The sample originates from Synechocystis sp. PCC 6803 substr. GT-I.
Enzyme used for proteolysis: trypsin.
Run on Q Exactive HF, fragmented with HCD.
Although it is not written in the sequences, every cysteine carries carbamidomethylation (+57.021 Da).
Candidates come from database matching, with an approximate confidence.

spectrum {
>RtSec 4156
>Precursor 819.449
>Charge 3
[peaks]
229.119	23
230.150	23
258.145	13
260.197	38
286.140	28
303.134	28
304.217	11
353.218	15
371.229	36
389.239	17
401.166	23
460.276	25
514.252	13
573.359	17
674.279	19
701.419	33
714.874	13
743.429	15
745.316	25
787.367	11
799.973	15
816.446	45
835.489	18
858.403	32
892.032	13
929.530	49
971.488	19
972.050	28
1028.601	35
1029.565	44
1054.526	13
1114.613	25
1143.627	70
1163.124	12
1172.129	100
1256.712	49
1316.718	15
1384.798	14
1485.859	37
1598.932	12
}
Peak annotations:
229.12	b(2)
230.15	int TK
258.15	a(3)
260.20	y(2)
286.14	b(3)
371.23	y(3)-H2O
389.24	y(3)
401.17	int N(deam)GLD
460.28	y(4)
514.25	b(5)
573.36	y(5)
674.28	b(6)
701.42	y(6)
714.87	b(13)²⁺
743.43	y(13)²⁺
787.37	b(7)
799.97	y(14)²⁺
816.45	y(7)
835.49	y(15)²⁺
858.40	b(8)
892.03	y(16)²⁺
929.53	y(8)
971.49	b(9)
972.05	y(17)²⁺
1028.60	y(9)
1029.57	y(18)²⁺
1054.53	b(10)-H2O
1114.61	y(20)²⁺
1143.63	y(10)
1163.12	y(21)-H2O²⁺
1172.13	y(21)²⁺
1256.71	y(11)
1384.80	y(12)
1485.86	y(13)
1598.93	y(14)
Peptide call: IN(deam)GLDCLAITKLDVLDQLAEIK
P(correct): 99%
Alternative assignments: none found
Modifications: deamidation on N2 | Chemical formula: C108H186N26O36S | Theoretical neutral mass: 2455.3244 Da | Matched intensity: 91% | Backbone bonds with an ion: 20 of 21 | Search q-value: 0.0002 | Protein match: Adenylosuccinate synthetase (purA, P73290) | Organism: Synechocystis sp. | Order not fixed by the main ion series: I21-K22